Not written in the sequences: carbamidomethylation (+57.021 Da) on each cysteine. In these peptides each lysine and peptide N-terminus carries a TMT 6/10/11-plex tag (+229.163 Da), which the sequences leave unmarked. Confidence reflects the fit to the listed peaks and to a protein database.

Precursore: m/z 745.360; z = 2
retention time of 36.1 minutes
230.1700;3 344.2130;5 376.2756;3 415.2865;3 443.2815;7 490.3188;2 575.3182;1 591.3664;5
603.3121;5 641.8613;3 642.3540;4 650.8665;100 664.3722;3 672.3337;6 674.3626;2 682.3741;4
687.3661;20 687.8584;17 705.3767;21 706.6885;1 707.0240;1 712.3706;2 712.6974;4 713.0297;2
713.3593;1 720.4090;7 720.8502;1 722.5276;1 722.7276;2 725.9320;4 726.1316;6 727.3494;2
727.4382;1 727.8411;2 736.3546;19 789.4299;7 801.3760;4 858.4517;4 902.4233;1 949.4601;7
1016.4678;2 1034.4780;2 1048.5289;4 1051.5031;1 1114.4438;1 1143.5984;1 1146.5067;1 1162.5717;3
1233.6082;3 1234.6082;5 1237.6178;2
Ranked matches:
1. NVCS[+79.9663]ETNK, very high
PTMs: phosphorylation on S4; Explained intensity: 29%; Backbone bonds with an ion: 7 of 7; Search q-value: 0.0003; From protein: Pantothenate kinase 2, putative (PF3D7_1437400, Q8IL92); Location: 651-658; Residues whose order the peaks leave open: none
Peak labels:
376.2756: y1
490.3188: y2
591.3664: y3
720.4090: y4
1146.5067: y7
344.2130: b1
443.2815: b2
603.3121: b3
1114.4438: b7
789.4299: y5-H3PO4
949.4601: y6-H3PO4
1048.5289: y7-H3PO4
672.3337: b4-H3PO4
801.3760: b5-H3PO4
902.4233: b6-H3PO4
1016.4678: b7-H3PO4
415.2865: a2
575.3182: a3
736.3546: p-H2O 2+
230.1700: cleaved tag

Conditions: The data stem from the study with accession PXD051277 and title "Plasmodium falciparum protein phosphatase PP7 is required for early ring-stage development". Biological source: Plasmodium falciparum 3D7. Sample conditions: strain: 3D7 DiCre PP7-HA:loxP; material: schizonts (saponin-lysed parasite pellet); medium: RPMI 1640 with Albumax II in human erythrocytes; extract: SMOAC phosphopeptide enrichment, basic reversed-phase fractionation; tmt channels: vehicle (DMSO) vs rapamycin-induced PP7 disruption, 5 each; fraction: fraction 4. The protein sample was treated with trypsin for digestion. Mass spectrometer Orbitrap Eclipse, fragmentation CID.